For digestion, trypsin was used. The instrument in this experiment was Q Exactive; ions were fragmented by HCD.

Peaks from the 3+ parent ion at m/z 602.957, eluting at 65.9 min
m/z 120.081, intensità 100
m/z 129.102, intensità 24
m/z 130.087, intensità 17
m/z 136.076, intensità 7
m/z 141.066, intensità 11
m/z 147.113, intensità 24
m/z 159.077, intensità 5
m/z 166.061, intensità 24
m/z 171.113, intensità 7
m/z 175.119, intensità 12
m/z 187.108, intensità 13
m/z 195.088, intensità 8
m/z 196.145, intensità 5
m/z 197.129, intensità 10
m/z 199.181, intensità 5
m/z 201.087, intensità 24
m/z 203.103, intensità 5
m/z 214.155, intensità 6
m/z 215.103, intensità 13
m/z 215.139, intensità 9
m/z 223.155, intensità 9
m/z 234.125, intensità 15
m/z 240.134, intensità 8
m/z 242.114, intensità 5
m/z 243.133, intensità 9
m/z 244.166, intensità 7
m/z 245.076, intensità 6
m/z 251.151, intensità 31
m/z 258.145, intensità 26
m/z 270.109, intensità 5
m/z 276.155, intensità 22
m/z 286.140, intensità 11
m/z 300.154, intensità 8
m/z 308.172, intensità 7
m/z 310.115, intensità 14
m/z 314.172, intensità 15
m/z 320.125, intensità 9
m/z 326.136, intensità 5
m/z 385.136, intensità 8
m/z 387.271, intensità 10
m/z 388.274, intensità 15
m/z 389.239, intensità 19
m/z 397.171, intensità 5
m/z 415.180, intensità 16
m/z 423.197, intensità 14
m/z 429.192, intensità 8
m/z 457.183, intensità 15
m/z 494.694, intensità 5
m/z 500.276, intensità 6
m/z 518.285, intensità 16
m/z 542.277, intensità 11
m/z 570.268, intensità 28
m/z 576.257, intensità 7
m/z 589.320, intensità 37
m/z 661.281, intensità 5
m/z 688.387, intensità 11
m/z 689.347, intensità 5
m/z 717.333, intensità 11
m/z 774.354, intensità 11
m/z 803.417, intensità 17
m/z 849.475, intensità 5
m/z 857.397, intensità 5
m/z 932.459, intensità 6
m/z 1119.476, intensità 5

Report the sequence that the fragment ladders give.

The precursor at m/z 602.957, charge 3+, has a neutral mass of 1805.849 Da.

Reading the y ions from the C-terminus, with water plus a proton (19.018) as the start:
y1 147.113: +128.095 = K
y2 276.155: +129.042 = E
y3 389.239: +113.084 = L/I
y4 518.285: +129.046 = E
y5 589.320: +71.035 = A
y6 688.387: +99.067 = V
y7 803.417: +115.030 = D
y8 932.459: +129.042 = E
Subtract the last y ion from the whole peptide (MH+): 874.40 = an unresolved gap

We read the b series from the N-terminus, starting from a proton (1.007):
b2 251.151: +250.144 = perhaps H + L/I (order unknown)
b3 308.172: +57.021 = G
b4 423.197: +115.025 = D
b5 570.268: +147.071 = F
b6 717.333: +147.065 = F
b7 774.354: +57.021 = G
b ion 1119.476: +345.122 = an unresolved gap

The complement of y 932.459 lies 101.05 from b 774.354: T

What the steps support is (250.144 Da)GDFFGTEDVAELEK; they leave the rest open. Leu and Ile weigh the same, so both are written L.

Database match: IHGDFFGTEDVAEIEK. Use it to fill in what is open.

IH weighs 250.143, for the gap of 250.144.
Its calculated mass is 1805.847 Da, and the precursor gives 1805.849.

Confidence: high, 99%
Peak assignments: 120.081 [F immonium] | 129.102 [y1-H2O+] | 130.087 [y1-NH3+] | 141.066 [int. GT-H2O] | 147.113 [y1+] | 159.077 [int. GT] | 171.113 [int. VA] | 187.108 [int. DV-CO] | 195.088 [int. HG] | 201.087 [int. AE] | 215.103 [int. DV] | 215.139 [int. EI-CO] | 223.155 [a2+] | 243.133 [int. EI] | 245.076 [int. ED] | 251.151 [b2+] | 258.145 [y2-H2O+] | 276.155 [y2+] | 286.140 [int. DVA] | 300.154 [int. VAE] | 308.172 [b3+] | 310.115 [int. HGD] | 314.172 [int. AEI] | 320.125 [int. GDF] | 389.239 [y3+] | 415.180 [int. EDVA] | 423.197 [b4+] | 457.183 [int. HGDF] | 500.276 [y4-H2O+] | 518.285 [y4+] | 570.268 [b5+] | 589.320 [y5+] | 688.387 [y6+] | 717.333 [b6+] | 774.354 [b7+] | 803.417 [y7+] | 857.397 [b8-H2O+] | 932.459 [y8+] | 1119.476 [b10+]